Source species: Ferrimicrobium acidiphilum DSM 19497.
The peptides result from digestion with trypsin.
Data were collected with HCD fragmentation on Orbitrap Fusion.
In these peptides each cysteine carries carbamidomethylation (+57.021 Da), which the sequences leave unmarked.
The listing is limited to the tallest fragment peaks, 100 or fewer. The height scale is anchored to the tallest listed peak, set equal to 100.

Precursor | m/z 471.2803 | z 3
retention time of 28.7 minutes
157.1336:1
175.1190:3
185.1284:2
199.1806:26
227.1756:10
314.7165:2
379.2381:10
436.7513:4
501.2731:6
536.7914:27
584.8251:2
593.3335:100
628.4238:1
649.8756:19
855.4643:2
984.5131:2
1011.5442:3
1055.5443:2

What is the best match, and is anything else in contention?
IIIAEDEAIIRR [99%]

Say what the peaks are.
157.1336 -> internal IA-CO, 175.1190 -> y1, 185.1284 -> internal IA, 199.1806 -> a2, 227.1756 -> b2, 314.7165 -> y5^2, 379.2381 -> y6^2, 436.7513 -> y7^2, 501.2731 -> y8^2, 536.7914 -> y9^2, 584.8251 -> y10-NH3^2, 593.3335 -> y10^2, 628.4238 -> y5, 649.8756 -> y11^2, 855.4643 -> y7-NH3, 984.5131 -> y8-NH3, 1055.5443 -> y9-NH3

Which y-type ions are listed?
y1, y5, y6, y7, y8, y9, y10 and y11.

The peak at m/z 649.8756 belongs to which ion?
mz=649.8756; ion=y11^2; description=the last 11 residues (IIAEDEAIIRR), charge 2+